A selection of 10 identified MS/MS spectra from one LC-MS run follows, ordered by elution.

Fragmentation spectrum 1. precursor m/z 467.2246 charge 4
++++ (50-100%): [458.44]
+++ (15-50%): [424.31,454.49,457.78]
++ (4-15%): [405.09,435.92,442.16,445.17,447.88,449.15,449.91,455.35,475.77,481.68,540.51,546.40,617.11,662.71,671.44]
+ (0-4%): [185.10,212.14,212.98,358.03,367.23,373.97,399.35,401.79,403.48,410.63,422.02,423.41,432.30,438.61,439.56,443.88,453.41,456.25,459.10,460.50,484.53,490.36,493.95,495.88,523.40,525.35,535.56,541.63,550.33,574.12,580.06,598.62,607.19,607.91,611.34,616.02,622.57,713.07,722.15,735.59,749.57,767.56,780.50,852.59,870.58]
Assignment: QDHPHAHYINQTPDGK[+8.0142]
Est. probability: 99%
Precursor mass error: -0.2 ppm
Cleavages seen: 4 of 15
Peak annotations:
- 212.14: y2
- 424.31: y4
- 525.35: y5
- 607.19: b10^2
- 671.44: b11^2
- 447.88: b11^3
- 457.78: y12-18^3

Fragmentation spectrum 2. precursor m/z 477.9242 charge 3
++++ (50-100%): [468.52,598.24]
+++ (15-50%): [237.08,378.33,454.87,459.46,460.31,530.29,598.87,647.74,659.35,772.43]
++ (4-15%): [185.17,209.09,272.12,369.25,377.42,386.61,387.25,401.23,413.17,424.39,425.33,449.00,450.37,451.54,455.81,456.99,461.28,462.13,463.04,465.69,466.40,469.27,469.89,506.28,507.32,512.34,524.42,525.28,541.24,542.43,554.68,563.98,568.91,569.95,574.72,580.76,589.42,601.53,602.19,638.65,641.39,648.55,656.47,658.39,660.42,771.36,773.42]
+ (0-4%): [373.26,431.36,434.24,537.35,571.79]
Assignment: HVSSLK[+8.0142]LEEESR[+10.0083]
Est. probability: 99%
Precursor mass error: +1.6 ppm
Cleavages seen: 9 of 11
Peak annotations:
- 185.17: y1
- 272.12: y2
- 401.23: y3
- 530.29: y4
- 659.35: y5
- 772.43: y6
- 454.87: y7^2
- 598.24: y10^2
- 647.74: y11^2
- 237.08: b2
- 524.42: b5
- 589.42: y10-18^2
- 506.28: b5-18
- 209.09: a2
- 507.32: b5-18 13C
- 525.28: b5 13C

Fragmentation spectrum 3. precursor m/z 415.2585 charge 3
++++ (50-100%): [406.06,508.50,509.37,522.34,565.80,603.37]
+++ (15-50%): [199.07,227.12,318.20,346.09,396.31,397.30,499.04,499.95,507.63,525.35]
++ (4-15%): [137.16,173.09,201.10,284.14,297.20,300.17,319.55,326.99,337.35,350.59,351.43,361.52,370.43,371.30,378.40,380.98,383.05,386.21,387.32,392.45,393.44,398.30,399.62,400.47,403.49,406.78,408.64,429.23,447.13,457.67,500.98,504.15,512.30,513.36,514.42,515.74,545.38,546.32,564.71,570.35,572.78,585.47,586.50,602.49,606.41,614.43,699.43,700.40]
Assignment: IIK[+8.0142]ENIEVAAK[+8.0142]
Est. probability: 99%
Precursor mass error: +1.5 ppm
Cleavages seen: 7 of 10
Peak annotations:
- 297.20: y3
- 396.31: y4
- 525.35: y5
- 509.37: y9^2
- 565.80: y10^2
- 227.12: b2
- 606.41: b5
- 545.38: b10^2
- 137.16: y1-18
- 199.07: a2

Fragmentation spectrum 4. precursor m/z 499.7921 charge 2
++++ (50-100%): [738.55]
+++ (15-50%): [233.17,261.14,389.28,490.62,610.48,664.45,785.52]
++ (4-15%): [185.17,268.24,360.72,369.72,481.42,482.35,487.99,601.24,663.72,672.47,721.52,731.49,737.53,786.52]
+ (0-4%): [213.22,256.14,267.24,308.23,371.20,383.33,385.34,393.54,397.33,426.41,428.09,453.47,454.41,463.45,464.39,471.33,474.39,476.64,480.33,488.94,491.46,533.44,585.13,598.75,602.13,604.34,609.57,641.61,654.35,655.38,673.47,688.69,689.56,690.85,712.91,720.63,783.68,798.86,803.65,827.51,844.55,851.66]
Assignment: FIQINDIK[+8.0142]
Est. probability: 99%
Precursor mass error: +0.9 ppm
Cleavages seen: 6 of 7
Peak annotations:
- 268.24: y2
- 383.33: y3
- 610.48: y5
- 738.55: y6
- 369.72: y6^2
- 426.41: y7^2
- 261.14: b2
- 389.28: b3
- 731.49: b6
- 844.55: b7
- 480.33: y4-17
- 721.52: y6-17
- 233.17: a2
- 490.62: prec-18^2

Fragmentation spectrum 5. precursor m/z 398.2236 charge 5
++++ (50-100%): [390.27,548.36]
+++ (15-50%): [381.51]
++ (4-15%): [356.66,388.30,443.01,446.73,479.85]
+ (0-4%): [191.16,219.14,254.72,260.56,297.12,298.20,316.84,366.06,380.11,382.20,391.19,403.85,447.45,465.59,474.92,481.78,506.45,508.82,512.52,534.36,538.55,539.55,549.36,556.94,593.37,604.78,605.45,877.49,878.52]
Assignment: AFK[+8.0142]NDK[+8.0142]IDFIWSHTLK[+8.0142]
Est. probability: 90%
Precursor mass error: +1.4 ppm
Cleavages seen: 4 of 15
Peak annotations:
- 297.12: y5^2
- 390.27: y6^2
- 446.73: y7^2
- 474.92: b8^2
- 548.36: b9^2
- 366.06: b9^3
- 604.78: b10^2
- 381.51: y6-18^2

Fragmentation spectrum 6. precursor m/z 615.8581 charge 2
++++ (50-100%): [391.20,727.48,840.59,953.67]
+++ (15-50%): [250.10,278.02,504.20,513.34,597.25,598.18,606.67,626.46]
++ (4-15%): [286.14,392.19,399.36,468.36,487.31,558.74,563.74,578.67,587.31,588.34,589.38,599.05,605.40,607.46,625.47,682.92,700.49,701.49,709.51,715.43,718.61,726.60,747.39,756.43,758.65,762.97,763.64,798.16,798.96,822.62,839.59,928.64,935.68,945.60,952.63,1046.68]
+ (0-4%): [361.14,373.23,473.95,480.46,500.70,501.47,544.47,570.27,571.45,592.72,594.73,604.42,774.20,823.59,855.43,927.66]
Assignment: NYILTLNLTR[+10.0083]
Est. probability: 99%
Precursor mass error: +0.7 ppm
Cleavages seen: 8 of 9
Peak annotations:
- 286.14: y2
- 399.36: y3
- 513.34: y4
- 626.46: y5
- 727.48: y6
- 840.59: y7
- 953.67: y8
- 278.02: b2
- 391.20: b3
- 504.20: b4
- 605.40: b5
- 718.61: b6
- 945.60: b8
- 1046.68: b9
- 709.51: y6-18
- 822.62: y7-18
- 935.68: y8-18
- 373.23: b3-18
- 487.31: b4-17
- 587.31: b5-18
- 700.49: b6-18
- 927.66: b8-18
- 928.64: b8-17
- 250.10: a2
- 606.67: prec-18^2
- 392.19: b3 13C

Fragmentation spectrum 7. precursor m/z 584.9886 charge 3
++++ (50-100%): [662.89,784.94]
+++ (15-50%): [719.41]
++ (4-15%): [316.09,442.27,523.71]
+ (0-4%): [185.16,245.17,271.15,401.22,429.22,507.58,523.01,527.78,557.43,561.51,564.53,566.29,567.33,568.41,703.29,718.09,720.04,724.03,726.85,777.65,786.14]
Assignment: AIMLPPGLAFVAYSHR[+10.0083]
Est. probability: 90%
Precursor mass error: +1.1 ppm
Cleavages seen: 4 of 15
Peak annotations:
- 662.89: y12^2
- 442.27: y12^3
- 719.41: y13^2
- 523.71: y14^3
- 561.51: y15^3
- 316.09: b3
- 429.22: b4
- 401.22: a4
- 784.94: y14^2 or b15^2

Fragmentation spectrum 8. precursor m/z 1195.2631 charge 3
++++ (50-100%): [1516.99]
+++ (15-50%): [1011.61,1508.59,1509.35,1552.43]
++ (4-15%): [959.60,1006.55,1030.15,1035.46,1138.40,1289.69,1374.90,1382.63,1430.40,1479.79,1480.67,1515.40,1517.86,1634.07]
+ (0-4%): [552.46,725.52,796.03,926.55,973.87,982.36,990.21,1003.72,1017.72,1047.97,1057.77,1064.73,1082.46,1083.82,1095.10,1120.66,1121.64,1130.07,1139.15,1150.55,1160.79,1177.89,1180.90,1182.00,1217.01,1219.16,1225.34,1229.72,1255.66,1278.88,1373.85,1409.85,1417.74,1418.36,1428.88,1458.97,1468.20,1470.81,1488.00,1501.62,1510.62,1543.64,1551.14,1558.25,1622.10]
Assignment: LGFYAPTAGQEASQLSSQYALEK[+8.0142]EDYILPGYR[+10.0083]
Est. probability: 90%
Precursor mass error: +1.0 ppm
Cleavages seen: 5 of 31
Peak annotations:
- 1417.74: y25^2
- 1468.20: y26^2
- 1516.99: y27^2
- 1011.61: y27^3
- 1552.43: y28^2
- 1035.46: y28^3
- 552.46: b5
- 1428.88: b26^2
- 1508.59: y27-17^2
- 1006.55: y8 or b10
- 1382.63: y11-18 or y24^2

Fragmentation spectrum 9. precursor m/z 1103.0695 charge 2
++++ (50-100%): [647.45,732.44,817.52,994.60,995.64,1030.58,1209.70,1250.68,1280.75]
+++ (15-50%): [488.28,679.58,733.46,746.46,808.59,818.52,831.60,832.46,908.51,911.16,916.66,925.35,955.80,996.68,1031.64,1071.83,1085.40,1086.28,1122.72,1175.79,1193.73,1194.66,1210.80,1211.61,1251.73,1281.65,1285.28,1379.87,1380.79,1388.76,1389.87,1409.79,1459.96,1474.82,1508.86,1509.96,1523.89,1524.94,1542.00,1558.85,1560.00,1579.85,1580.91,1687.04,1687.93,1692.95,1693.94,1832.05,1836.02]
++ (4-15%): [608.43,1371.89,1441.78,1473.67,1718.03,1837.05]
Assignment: SIALQLAEEGYNVAVNYAGSK[+8.0142]
Est. probability: 99%
Precursor mass error: +1.8 ppm
Cleavages seen: 13 of 20
Peak annotations:
- 647.45: y6
- 746.46: y7
- 817.52: y8
- 916.66: y9
- 1030.58: y10
- 1193.73: y11
- 1250.68: y12
- 1379.87: y13
- 1508.86: y14
- 1579.85: y15
- 1692.95: y16
- 911.16: y17^2
- 1388.76: b13
- 1459.96: b14
- 1558.85: b15
- 1836.02: b17
- 608.43: b6-18
- 679.58: b7-18
- 808.59: b8-18
- 994.60: b10-18
- 1441.78: b14-18
- 818.52: y8 13C
- 995.64: b10-18 13C
- 1031.64: y10 13C
- 1194.66: y11 13C
- 1251.73: y12 13C
- 1380.79: y13 13C
- 1389.87: b13 13C
- 1580.91: y15 13C
- 1693.94: y16 13C
- 1837.05: b17 13C

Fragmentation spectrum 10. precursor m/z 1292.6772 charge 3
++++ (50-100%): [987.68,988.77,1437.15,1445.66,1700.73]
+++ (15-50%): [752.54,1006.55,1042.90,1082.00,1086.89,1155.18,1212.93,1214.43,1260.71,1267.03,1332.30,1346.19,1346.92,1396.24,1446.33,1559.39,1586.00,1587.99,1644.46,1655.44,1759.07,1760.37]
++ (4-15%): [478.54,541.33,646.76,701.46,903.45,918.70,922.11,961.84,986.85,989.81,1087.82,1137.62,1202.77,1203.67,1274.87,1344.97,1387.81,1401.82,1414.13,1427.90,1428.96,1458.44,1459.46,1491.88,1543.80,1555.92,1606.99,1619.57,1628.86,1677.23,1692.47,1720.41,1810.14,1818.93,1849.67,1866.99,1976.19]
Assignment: GVAEVINDYR[+10.0083]ETGESQYLQQLQEEVPEGLIPLLK[+8.0142]
Est. probability: 90%
Precursor mass error: +3.6 ppm
Cleavages seen: 11 of 33
Peak annotations:
- 478.54: y4
- 987.68: y9
- 1086.89: y10
- 1344.97: y12
- 1586.00: y14
- 1458.44: y25^2
- 1760.37: y30^2
- 1543.80: b14
- 1759.07: b16
- 1082.00: b19^2
- 1202.77: b21^2
- 1267.03: b22^2
- 1445.66: b25^2
- 961.84: b17^2 or b9
- 988.77: y9 13C
- 1087.82: y10 13C

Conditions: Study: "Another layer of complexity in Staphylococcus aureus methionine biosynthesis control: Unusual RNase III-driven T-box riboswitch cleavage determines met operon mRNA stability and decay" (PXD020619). Source organism: Staphylococcus aureus subsp. aureus str. Newman. The sample was digested using trypsin. The technique used to fragment the peptides was CID. Expect fragment mass errors of up to 0.5 m/z.